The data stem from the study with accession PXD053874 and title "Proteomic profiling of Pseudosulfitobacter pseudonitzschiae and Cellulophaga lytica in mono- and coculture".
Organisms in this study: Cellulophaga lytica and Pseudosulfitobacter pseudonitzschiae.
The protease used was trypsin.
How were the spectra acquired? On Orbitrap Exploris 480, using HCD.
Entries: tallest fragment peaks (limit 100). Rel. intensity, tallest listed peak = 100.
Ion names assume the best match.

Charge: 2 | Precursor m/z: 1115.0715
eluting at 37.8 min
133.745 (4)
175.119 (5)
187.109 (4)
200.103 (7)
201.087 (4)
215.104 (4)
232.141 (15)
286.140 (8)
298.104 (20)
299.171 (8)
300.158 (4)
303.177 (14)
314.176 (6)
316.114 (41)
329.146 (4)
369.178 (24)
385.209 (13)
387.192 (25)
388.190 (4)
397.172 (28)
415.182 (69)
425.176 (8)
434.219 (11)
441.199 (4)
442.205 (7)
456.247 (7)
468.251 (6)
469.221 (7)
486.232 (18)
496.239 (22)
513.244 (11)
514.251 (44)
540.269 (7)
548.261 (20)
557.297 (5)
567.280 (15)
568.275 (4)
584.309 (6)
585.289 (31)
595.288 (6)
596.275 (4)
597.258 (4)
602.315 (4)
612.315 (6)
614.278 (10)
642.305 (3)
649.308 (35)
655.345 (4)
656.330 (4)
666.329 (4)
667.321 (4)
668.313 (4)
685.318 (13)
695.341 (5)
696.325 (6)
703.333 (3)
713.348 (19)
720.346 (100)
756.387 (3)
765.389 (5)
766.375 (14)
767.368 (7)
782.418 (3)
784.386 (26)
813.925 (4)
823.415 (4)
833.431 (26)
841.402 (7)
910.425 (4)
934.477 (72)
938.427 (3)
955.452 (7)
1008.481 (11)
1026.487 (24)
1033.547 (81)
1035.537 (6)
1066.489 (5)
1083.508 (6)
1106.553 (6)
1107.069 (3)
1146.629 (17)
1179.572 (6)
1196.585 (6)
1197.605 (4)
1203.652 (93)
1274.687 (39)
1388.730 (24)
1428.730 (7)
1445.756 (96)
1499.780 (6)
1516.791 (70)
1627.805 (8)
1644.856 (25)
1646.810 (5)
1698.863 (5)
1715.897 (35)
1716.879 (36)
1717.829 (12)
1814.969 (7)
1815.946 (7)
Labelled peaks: y1 175.119 | internal DV-CO 187.109 | internal AQ 200.103 | b2 201.087 | internal DV 215.104 | y2 232.141 | internal ADV 286.140 | b3-H2O 298.104 | internal VAQ 299.171 | y3 303.177 | b3 316.114 | internal ADVV 385.209 | b4-H2O 397.172 | b4 415.182 | y4 434.219 | b5-H2O 496.239 | b5 514.251 | y5 548.261 | a6 557.297 | b6-H2O 567.280 | b6 585.289 | y6 649.308 | b7-H2O 695.341 | b7-NH3 696.325 | b7 713.348 | y7 720.346 | a8 756.387 | b8-H2O 766.375 | b8 784.386 | y17-H2O^2 813.925 | y8 833.431 | b9 841.402 | y9 934.477 | b10-NH3 938.427 | b10 955.452 | b11-H2O 1008.481 | b11 1026.487 | y10 1033.547 | b12-NH3 1066.489 | b12 1083.508 | parent-NH3^2 1106.553 | y11 1146.629 | b13-NH3 1179.572 | b13 1196.585 | y12 1203.652 | y13 1274.687 | y14 1388.730 | y15-NH3 1428.730 | y15 1445.756 | y16 1516.791 | y17 1644.856 | y18-NH3 1698.863 | y18 1715.897 | y19 1814.969
Proposed sequence: EADVVAQAGNAGIVTIATNMAGR 99%
Molecular formula: C92H157N29O33S
Theoretical neutral mass: 2228.1219 Da
Error: +2.9 ppm
Bond coverage: 21 of 22
Taxon: Cellulophaga lytica